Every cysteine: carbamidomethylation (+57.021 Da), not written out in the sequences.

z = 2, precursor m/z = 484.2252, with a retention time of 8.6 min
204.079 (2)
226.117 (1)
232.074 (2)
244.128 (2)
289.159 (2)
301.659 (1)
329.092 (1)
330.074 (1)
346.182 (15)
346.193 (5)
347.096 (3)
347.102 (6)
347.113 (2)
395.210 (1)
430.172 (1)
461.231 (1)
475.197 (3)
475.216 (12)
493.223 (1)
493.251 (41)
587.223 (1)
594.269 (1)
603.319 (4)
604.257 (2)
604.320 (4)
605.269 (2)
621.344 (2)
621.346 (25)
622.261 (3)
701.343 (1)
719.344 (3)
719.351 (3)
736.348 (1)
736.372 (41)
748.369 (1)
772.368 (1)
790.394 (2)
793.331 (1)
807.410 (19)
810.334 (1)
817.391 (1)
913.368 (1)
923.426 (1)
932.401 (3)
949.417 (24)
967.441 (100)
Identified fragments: 289.16 [y2 +NR], 346.18 [y3 +G], 493.25 [y4 +F], 621.35 [y5 +K], 736.37 [y6 +D], 807.41 [y7 +A], 232.07 [b2 +CA], 347.10 [b3 +D], 475.20 [b4 +K], 622.26 [b5 +F], 793.33 [b7 +GN], 604.32 [y5-17], 719.34 [y6-17], 329.09 [b3-18], 604.26 [b5-18], 204.08 [a2], 594.27 [a5], 475.22 [precursor-18^2+], 967.44 [precursor], 244.13 [DK internal]
Putative peptide: CADKFGNR
Chance of being right: 0.99
Mods: only the fixed ones | Chemical formula: C39H62N14O13S | Share of listed intensity explained: 81% | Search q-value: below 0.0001 | Source protein: TonB-dependent receptor (CCNA_02910, A0A0H3CBS1) | Location: 856-863 | Protein's organism: Caulobacter vibrioides | Neutral mass: 966.436 Da

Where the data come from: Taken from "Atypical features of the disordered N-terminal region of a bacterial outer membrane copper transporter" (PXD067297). Species of origin: Caulobacter vibrioides NA1000. Recorded for this sample: strain: NA1000; medium: PYE. The proteins were cleaved with trypsin. The peptides were measured on timsTOF Pro.